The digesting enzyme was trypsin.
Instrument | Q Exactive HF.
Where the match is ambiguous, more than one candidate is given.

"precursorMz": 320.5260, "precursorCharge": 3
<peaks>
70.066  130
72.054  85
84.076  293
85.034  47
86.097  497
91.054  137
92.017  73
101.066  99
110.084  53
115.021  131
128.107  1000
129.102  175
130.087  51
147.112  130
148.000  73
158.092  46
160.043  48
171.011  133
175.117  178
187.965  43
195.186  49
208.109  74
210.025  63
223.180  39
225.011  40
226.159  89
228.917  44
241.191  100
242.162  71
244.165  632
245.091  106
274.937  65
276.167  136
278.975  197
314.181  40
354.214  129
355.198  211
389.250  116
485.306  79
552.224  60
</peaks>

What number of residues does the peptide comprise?
Residues: 9.

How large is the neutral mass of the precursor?
The value is 958.556 Da, the product of (m/z − 1.00728) and 3.

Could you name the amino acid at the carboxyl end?
The residue is arginine (R).

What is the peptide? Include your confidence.
- KNAGSLLTR (near certain, 99%)

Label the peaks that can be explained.
immonium L/I (86.10), y1-NH3 (158.09), y1 (175.12), y2 (276.17), b3 (314.18), y3 (389.25), y4-NH3 (485.31)

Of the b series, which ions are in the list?
b3.

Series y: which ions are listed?
y1, y2 and y3.

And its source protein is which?
V-type proton ATPase subunit C 1 (Atp6v1c1, Q9Z1G3), residues 156 to 164.

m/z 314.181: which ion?
For m/z 314.181, the assignment is b3: the first 3 residues (KNA), charge 1+.